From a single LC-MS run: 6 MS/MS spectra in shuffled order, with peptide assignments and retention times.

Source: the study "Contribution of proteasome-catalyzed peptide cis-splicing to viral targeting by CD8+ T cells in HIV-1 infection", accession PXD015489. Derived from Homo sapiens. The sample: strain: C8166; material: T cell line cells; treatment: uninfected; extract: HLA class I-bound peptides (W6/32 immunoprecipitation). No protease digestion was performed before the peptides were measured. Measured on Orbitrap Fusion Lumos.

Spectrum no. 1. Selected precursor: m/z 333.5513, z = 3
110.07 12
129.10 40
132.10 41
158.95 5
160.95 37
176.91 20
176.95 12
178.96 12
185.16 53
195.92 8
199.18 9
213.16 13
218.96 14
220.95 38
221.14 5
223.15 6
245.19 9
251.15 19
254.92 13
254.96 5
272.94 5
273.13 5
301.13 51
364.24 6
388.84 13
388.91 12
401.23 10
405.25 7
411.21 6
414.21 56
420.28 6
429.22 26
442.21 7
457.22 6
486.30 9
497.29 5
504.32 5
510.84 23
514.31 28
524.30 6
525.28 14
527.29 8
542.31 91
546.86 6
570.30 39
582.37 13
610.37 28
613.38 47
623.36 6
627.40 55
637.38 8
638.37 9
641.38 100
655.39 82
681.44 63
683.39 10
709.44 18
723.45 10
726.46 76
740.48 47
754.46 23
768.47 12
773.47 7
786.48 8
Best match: VLKYHLLL (90%); or LRASNVILL (5%)
Different peptides fit this precursor.
Fragment annotation (first sequence): [(641.38, "b(5)"), (726.46, "a(6)"), (185.16, "a(2)"), (613.38, "a(5)"), (132.10, "y(1)"), (754.46, "b(6)"), (213.16, "b(2)"), (110.07, "imm. H"), (245.19, "y(2)"), (486.30, "b(4)-H2O"), (786.48, "y(6)"), (623.36, "b(5)-H2O"), (504.32, "b(4)")]
Eluted at 50.2 min

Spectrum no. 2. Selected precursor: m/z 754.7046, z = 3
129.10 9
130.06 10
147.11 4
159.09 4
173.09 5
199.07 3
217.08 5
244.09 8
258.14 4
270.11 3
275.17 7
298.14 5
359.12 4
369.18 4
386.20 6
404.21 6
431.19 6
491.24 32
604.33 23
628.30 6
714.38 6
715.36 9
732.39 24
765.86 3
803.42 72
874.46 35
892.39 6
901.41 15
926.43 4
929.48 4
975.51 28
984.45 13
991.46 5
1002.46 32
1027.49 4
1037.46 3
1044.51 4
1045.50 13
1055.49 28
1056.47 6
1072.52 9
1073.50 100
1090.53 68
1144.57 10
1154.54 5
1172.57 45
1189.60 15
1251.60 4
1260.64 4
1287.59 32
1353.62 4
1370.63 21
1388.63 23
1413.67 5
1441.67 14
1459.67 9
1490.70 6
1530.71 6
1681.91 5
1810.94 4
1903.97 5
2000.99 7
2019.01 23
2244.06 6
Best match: NEDLRSWTAVDTAAQISEQK (98%)
Fragment annotation: [(1073.50, "b(9)"), (803.42, "y(7)"), (1090.53, "y(10)"), (1172.57, "b(10)"), (874.46, "y(8)"), (491.24, "y(4)"), (1002.46, "b(8)"), (1287.59, "b(11)"), (975.51, "y(9)"), (1055.49, "b(9)-H2O"), (732.39, "y(6)"), (604.33, "y(5)"), (1388.63, "b(12)"), (2019.01, "y(18)"), (1370.63, "b(12)-H2O"), (1189.60, "y(11)"), (901.41, "b(7)"), (1441.67, "b(13)-H2O"), (984.45, "b(8)-H2O"), (1045.50, "a(9)"), (1144.57, "a(10)"), (715.36, "y(6)-NH3"), (1459.67, "b(13)"), (129.10, "y(1)-H2O"), (1072.52, "y(10)-H2O"), (244.09, "b(2)"), (275.17, "y(2)"), (2000.99, "y(18)-H2O"), (628.30, "b(5)"), (404.21, "y(3)"), (1530.71, "b(14)"), (1056.47, "b(9)-NH3"), (714.38, "y(6)-H2O"), (386.20, "y(3)-H2O"), (1903.97, "y(17)"), (217.08, "DT internal"), (173.09, "TA internal"), (1260.64, "y(12)"), (147.11, "y(1)"), (359.12, "b(3)"), (258.14, "y(2)-NH3"), (159.09, "imm. W"), (199.07, "DT-H2O internal"), (765.86, "b(14)++")]
Eluted at 55.0 min

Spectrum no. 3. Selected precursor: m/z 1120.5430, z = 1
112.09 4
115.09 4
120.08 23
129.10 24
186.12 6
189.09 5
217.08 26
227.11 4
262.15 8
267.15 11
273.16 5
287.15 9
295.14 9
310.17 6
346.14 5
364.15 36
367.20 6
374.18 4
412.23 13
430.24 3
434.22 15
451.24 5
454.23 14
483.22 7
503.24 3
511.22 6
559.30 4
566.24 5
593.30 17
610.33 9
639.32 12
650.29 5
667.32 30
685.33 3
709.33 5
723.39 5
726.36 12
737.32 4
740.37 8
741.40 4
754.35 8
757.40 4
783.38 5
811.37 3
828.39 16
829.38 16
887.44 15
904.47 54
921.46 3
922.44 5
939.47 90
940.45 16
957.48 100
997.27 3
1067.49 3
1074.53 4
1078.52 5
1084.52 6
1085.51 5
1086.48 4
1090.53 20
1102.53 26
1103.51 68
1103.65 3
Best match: SEFFRSGKY (99%)
Fragment annotation: [(939.47, "b(8)"), (1103.51, "parent-NH3"), (904.47, "y(7)"), (364.15, "b(3)"), (667.32, "b(5)"), (1102.53, "parent-H2O"), (217.08, "b(2)"), (120.08, "imm. F"), (593.30, "y(5)-NH3"), (887.44, "y(7)-NH3"), (454.23, "y(4)"), (639.32, "a(5)"), (726.36, "a(6)"), (267.15, "FF-CO internal"), (295.14, "FF internal"), (610.33, "y(5)"), (740.37, "y(6)-NH3"), (754.35, "b(6)"), (483.22, "a(4)"), (310.17, "y(2)"), (186.12, "GK internal"), (511.22, "b(4)"), (367.20, "y(3)"), (273.16, "SGK internal"), (922.44, "b(8)-NH3"), (189.09, "a(2)"), (650.29, "b(5)-NH3"), (783.38, "a(7)"), (451.24, "FFR internal"), (737.32, "b(6)-NH3"), (112.09, "imm. R-NH3"), (757.40, "y(6)"), (811.37, "b(7)"), (921.46, "b(8)-H2O")]
Eluted at 32.3 min

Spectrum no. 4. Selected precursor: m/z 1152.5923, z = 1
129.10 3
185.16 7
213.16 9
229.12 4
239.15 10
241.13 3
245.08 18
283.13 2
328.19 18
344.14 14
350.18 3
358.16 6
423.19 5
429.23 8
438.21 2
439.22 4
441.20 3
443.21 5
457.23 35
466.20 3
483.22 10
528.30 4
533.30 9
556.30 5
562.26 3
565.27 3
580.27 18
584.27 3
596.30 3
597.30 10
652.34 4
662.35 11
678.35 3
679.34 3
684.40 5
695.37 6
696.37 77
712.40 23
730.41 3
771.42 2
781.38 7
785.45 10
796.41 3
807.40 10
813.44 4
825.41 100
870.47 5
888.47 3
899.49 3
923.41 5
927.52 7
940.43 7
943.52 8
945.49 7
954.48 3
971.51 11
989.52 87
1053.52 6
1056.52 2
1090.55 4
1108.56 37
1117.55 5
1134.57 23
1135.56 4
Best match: VIDEVRTGTY (99%)
Fragment annotation: [(825.41, "y(7)"), (696.37, "y(6)"), (457.23, "b(4)"), (712.40, "b(6)"), (1134.57, "parent-H2O"), (328.19, "b(3)"), (580.27, "y(5)-NH3"), (245.08, "DE internal"), (344.14, "DEV internal"), (971.51, "b(9)"), (785.45, "a(7)"), (807.40, "y(7)-H2O"), (597.30, "y(5)"), (213.16, "b(2)"), (429.23, "a(4)"), (943.52, "a(9)"), (185.16, "a(2)"), (940.43, "y(8)"), (1053.52, "y(9)"), (695.37, "b(6)-NH3"), (358.16, "IDE internal"), (556.30, "b(5)"), (923.41, "y(8)-NH3"), (870.47, "b(8)"), (684.40, "a(6)"), (423.19, "y(4)-H2O"), (1135.56, "parent-NH3"), (528.30, "a(5)"), (813.44, "b(7)"), (229.12, "ID internal"), (954.48, "b(9)-NH3"), (796.41, "b(7)-NH3"), (678.35, "y(6)-H2O"), (441.20, "y(4)"), (679.34, "y(6)-NH3"), (283.13, "y(2)")]
Eluted at 35.6 min

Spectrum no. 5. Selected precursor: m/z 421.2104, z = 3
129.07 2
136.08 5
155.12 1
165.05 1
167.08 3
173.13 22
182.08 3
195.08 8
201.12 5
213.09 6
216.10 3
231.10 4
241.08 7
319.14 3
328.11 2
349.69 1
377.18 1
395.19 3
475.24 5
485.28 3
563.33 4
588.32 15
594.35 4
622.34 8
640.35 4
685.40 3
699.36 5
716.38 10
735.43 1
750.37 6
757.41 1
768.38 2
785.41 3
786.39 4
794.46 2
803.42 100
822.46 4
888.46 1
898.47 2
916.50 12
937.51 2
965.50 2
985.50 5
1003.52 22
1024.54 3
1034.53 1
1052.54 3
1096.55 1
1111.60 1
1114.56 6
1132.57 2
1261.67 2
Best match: EESISQLRHY (99%)
Fragment annotation: [(803.42, "y(6)"), (173.13, "SI-CO internal"), (1003.52, "y(8)"), (588.32, "y(4)"), (916.50, "y(7)"), (716.38, "y(5)"), (241.08, "b(2)-H2O"), (1114.56, "y(9)-H2O"), (475.24, "y(3)"), (136.08, "imm. Y"), (699.36, "y(5)-NH3"), (201.12, "SI internal"), (786.39, "y(6)-NH3"), (231.10, "a(2)"), (785.41, "y(6)-H2O"), (319.14, "y(2)"), (182.08, "y(1)"), (485.28, "SQLR internal"), (216.10, "SQ internal"), (1132.57, "y(9)"), (328.11, "b(3)-H2O")]
Eluted at 32.4 min

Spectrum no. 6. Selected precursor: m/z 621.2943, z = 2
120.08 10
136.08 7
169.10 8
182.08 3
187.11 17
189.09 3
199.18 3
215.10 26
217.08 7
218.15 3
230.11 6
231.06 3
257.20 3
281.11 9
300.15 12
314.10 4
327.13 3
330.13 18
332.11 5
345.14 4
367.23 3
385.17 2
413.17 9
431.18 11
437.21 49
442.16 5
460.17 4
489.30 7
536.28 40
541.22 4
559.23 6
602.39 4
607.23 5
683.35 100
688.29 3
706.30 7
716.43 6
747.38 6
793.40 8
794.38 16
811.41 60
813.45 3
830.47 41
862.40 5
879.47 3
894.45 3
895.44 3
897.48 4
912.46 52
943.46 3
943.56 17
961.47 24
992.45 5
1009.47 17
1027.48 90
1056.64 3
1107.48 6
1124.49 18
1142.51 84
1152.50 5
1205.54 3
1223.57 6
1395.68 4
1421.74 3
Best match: VDDTQFVRFD (99%)
Fragment annotation: [(683.35, "y(5)"), (1027.48, "y(8)"), (1142.51, "y(9)"), (811.41, "y(6)"), (912.46, "y(7)"), (437.21, "y(3)"), (536.28, "y(4)"), (215.10, "b(2)"), (961.47, "b(8)"), (330.13, "b(3)"), (1124.49, "y(9)-H2O"), (1009.47, "y(8)-H2O"), (187.11, "a(2)"), (794.38, "y(6)-NH3"), (431.18, "b(4)"), (120.08, "imm. F"), (413.17, "b(4)-H2O"), (281.11, "y(2)"), (793.40, "y(6)-H2O"), (217.08, "DT internal"), (706.30, "b(6)"), (559.23, "b(5)"), (230.11, "TQ internal"), (332.11, "DDT internal"), (460.17, "DDTQ internal"), (314.10, "DDT-H2O internal"), (541.22, "b(5)-H2O"), (345.14, "DTQ internal"), (894.45, "y(7)-H2O"), (189.09, "DT-CO internal"), (688.29, "b(6)-H2O"), (943.46, "b(8)-H2O"), (895.44, "y(7)-NH3"), (231.06, "DD internal"), (327.13, "DTQ-H2O internal")]
Eluted at 56.8 min